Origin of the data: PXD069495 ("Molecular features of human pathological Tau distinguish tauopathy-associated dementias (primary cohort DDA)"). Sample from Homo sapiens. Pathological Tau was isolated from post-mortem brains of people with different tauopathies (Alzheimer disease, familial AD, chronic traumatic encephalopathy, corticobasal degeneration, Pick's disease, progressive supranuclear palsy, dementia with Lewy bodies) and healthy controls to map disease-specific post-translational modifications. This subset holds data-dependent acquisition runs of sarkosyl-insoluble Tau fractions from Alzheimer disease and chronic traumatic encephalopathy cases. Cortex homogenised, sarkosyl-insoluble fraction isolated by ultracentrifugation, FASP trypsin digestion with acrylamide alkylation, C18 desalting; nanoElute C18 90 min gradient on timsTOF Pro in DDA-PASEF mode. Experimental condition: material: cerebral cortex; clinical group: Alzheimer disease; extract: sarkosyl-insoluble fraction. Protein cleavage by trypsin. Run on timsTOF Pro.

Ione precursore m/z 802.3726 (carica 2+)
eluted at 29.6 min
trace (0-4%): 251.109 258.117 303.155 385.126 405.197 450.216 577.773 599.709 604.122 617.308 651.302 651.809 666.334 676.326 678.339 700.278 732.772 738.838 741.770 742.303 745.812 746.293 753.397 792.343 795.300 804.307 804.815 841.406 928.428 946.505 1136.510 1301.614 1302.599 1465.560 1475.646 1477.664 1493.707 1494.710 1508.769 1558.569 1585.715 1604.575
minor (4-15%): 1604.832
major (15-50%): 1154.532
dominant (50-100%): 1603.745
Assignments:
| m/z | ion |
|---|---|
| 450.216 | b3 |
| 577.773 | y10++ |
| 651.302 | y11++ |
| 651.809 | y11++ M+1 |
| 678.339 | y6 |
| 841.406 | y7 |
| 928.428 | y8 |
| 1136.510 | y10-H2O |
| 1154.532 | y10 |
| 1301.614 | y11 |
| 1475.646 | y12 |
| 1603.745 | p |
ID: KC[Propionamide]FPESYTTEATR
Match probability: 99%
Modified residues: propionamide on C2
Monoisotopic mass: 1602.7348 Da
Intensity explained: 73%
Bond coverage: 6 of 12
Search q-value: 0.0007
Measured neutral mass: 1602.731 Da
Stretches of unproven order: P4-E5, T8-R13